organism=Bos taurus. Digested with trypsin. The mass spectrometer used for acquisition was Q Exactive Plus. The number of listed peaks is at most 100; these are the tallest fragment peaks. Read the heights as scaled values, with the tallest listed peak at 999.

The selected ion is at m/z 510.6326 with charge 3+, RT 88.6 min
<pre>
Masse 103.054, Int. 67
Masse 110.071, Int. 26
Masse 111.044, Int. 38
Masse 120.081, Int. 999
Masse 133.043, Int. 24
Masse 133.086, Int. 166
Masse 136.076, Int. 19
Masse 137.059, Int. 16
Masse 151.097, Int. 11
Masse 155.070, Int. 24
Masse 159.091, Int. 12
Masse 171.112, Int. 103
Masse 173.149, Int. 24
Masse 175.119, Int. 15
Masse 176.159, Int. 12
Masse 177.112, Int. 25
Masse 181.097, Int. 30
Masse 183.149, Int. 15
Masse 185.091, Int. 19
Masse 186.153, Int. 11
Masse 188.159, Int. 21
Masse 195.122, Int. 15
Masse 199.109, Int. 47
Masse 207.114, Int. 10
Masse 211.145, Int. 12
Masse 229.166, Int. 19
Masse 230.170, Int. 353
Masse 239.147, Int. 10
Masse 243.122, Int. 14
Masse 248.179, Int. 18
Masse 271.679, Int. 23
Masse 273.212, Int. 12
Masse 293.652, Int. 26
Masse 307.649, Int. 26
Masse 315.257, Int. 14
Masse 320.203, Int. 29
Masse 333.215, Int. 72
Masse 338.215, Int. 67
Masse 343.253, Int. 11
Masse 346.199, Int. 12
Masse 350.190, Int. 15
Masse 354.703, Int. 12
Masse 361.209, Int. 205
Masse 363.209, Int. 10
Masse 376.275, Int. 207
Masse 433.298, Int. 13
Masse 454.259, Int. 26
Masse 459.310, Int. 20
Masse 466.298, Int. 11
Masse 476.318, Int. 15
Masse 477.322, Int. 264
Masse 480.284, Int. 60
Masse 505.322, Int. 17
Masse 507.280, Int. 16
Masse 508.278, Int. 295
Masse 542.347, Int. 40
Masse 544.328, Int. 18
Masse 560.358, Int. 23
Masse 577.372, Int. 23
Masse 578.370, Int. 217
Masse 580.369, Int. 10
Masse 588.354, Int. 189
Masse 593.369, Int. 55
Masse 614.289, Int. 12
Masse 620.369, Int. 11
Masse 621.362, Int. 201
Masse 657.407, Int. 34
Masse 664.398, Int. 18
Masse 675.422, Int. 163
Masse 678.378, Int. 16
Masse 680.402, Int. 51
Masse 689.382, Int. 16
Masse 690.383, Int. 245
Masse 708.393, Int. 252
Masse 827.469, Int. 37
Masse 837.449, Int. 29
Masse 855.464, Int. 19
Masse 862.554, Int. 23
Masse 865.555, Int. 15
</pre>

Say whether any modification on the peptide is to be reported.
Yes. Present: a TMT 6/10/11-plex tag on the N-terminus and a TMT 6/10/11-plex tag on K9.

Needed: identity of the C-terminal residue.
Lysine (K).

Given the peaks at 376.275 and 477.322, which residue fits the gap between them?
Peak-to-peak difference 101.047; matches threonine (T), residue mass 101.048.

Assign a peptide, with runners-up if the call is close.
(+229.16)-MFLSFPTTK(+229.16) (very high, 99%)

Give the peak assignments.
[(120.08, "immonium F"), (230.17, "tag ion"), (508.28, "b2"), (477.32, "y2"), (708.39, "b4"), (690.38, "b4-H2O"), (578.37, "y3"), (376.28, "y1"), (361.21, "b1"), (621.36, "b3"), (675.42, "y4"), (171.11, "internal PT-CO"), (333.22, "a1"), (338.22, "y4 2+"), (480.28, "a2"), (593.37, "a3"), (680.40, "a4"), (199.11, "internal PT"), (827.47, "a5"), (657.41, "y4-H2O"), (181.10, "internal PT-H2O"), (837.45, "b5-H2O"), (560.36, "y3-H2O"), (459.31, "y2-H2O"), (855.46, "b5")]

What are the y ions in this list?
y1, y2, y3 and y4.

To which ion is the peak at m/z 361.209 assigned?
The identity of the m/z 361.209 peak is b1: the first residue (M), charge 1+.